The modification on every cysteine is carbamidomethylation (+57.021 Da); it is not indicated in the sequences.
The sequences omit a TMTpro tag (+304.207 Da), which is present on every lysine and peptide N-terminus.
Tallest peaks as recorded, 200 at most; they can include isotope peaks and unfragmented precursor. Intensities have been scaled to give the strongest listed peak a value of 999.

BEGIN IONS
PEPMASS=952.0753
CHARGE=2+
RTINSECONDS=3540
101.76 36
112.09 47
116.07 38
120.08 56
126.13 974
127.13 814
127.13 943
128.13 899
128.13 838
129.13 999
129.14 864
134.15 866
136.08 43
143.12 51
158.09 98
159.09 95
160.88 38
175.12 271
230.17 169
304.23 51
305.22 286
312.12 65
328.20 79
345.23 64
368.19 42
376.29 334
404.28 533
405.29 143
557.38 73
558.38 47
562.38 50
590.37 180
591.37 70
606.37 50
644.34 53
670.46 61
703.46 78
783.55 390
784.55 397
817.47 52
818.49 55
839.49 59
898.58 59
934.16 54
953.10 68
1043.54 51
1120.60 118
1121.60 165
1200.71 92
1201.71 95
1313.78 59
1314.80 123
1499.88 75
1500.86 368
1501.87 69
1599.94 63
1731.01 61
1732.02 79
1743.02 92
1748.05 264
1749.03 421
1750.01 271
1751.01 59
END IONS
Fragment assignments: 175.12 [y1 +R] | 345.23 [y3 +GL] | 557.38 [y5 +LV] | 670.46 [y6 +I] | 783.55 [y7 +I] | 898.58 [y8 +D] | 1200.71 [y11 +NTS] | 1313.78 [y12 +I] | 1499.88 [y13 +W] | 404.28 [b1 +V] | 590.37 [b2 +W] | 1120.60 [b7] | 158.09 [y1-NH3] | 328.20 [y3-NH3] | 376.29 [a1] | 562.38 [a2] | 112.09 [Imm-R-NH3] | 159.09 [Imm-W] | 305.22 [whole tag] | 126.13 [tag reporter] | 127.13 [tag reporter] | 127.13 [tag reporter] | 128.13 [tag reporter] | 128.13 [tag reporter] | 129.13 [tag reporter] | 129.14 [tag reporter] | 134.15 [tag reporter] | 405.29 [b1 isotope] | 558.38 [y5 isotope] | 591.37 [b2 isotope] | 784.55 [y7 isotope] | 1201.71 [y11 isotope]
Proposed peptide: VWINTSDIILVGLR (confidence 0.99)
PTMs: only the fixed ones
Formula: C82[13C]7H148N20[15N]2O23
Calculated monoisotopic mass: 1902.1263 Da
Error: +5.1 ppm
Backbone bonds with an ion: 9 of 13

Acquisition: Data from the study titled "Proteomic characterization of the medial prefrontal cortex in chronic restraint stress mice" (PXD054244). Sample: Mus musculus. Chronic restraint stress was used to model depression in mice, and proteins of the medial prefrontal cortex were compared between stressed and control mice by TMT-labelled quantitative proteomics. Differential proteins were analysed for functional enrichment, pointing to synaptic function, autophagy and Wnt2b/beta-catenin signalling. Conditions of this sample: material: medial prefrontal cortex. Protein cleavage by trypsin. Mass spectrometer used: Orbitrap Fusion Lumos.